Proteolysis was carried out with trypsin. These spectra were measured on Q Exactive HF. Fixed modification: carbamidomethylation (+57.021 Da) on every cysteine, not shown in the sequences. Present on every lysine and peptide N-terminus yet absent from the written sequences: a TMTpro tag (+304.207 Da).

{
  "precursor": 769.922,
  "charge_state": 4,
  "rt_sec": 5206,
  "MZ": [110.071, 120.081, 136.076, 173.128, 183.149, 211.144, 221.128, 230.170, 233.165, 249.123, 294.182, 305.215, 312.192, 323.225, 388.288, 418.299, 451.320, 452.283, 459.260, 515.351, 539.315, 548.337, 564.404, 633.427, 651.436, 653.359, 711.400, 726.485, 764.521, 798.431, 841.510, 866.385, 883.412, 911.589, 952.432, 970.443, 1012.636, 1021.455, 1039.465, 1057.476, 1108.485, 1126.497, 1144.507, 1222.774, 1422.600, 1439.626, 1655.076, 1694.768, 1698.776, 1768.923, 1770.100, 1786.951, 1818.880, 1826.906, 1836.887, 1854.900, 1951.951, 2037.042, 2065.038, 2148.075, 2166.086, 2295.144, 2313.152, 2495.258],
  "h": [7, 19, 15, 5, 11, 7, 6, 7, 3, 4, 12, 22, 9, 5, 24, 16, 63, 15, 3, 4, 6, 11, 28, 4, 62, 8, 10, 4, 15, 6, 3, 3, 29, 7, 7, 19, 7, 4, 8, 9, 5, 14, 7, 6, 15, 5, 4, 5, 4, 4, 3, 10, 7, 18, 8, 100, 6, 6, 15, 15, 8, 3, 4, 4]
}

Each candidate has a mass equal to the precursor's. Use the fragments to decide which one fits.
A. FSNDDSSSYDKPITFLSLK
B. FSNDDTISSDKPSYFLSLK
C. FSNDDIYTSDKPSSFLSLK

A - FSNDDSSSYDKPITFLSLK. Matches (b and y ions) = 22 for A, 11 for B and 11 for C.

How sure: very strong
What each peak is:
ion	m/z
y1	451.320
y2	564.404
y3	651.436
y4	764.521
y5	911.589
y6	1012.636
y8	1222.774
y9	1655.076
y10	1770.100
b1	452.283
b2	539.315
b3	653.359
b5	883.412
b6	970.443
b7	1057.476
b8	1144.507
b10	1422.600
b11	1854.900
b12	1951.951
b13	2065.038
b14	2166.086
b15	2313.152
y3-H2O	633.427
b5-NH3	866.385
b6-H2O	952.432
b7-H2O	1039.465
b8-H2O	1126.497
b11-H2O	1836.887
b14-H2O	2148.075
b15-H2O	2295.144
b17-H2O	2495.258
a11	1826.906
a13	2037.042
PI-CO internal	183.149
PI internal	211.144
TF-CO internal	221.128
TF internal	249.123
PIT-H2O internal	294.182
PIT internal	312.192
PITF internal	459.260
DK internal	548.337
YDK internal	711.400
SYDK internal	798.431
Imm-F	120.081
Imm-Y	136.076
cleaved tag	305.215